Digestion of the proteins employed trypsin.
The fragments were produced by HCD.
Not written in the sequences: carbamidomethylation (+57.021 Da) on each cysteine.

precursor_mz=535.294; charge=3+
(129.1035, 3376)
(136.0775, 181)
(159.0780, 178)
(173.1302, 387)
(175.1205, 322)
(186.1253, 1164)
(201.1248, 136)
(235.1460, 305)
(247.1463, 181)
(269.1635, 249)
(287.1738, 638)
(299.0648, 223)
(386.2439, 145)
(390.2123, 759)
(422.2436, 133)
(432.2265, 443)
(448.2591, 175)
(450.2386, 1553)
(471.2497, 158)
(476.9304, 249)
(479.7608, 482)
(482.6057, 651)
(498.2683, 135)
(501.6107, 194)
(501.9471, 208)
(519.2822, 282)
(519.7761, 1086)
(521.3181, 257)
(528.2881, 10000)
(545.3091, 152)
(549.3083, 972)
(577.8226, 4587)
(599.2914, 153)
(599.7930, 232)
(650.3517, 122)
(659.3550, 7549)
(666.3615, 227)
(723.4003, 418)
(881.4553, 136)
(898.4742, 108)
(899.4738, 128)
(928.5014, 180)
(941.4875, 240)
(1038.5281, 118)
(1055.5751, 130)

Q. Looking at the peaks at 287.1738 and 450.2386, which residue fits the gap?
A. Gap 163.0648: tyrosine (Y), residue mass 163.0633.

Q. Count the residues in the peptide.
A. 15 amino acid residues.

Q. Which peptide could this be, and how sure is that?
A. TGKYVPPSLRDGASR - 99%

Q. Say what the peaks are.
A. 136.0775 is immonium Y, 159.0780 is b2, 173.1302 is int(SL-CO), 175.1205 is y1, 186.1253 is int(GK), 201.1248 is int(SL), 269.1635 is b3-H2O, 287.1738 is b3, 390.2123 is y4, 422.2436 is a4, 432.2265 is b4-H2O, 448.2591 is int(GKYV), 450.2386 is b4, 471.2497 is y9-NH3++, 479.7608 is y9++, 482.6057 is y13+++, 501.6107 is y14+++, 501.9471 is y14+++ isotope, 519.2822 is y10-H2O++, 519.7761 is y10-NH3++, 528.2881 is y10++, 549.3083 is b5, 577.8226 is y11++, 650.3517 is y12-H2O++, 659.3550 is y12++, 666.3615 is int(PPSLRD), 723.4003 is y13++, 941.4875 is y9-NH3, 1055.5751 is y10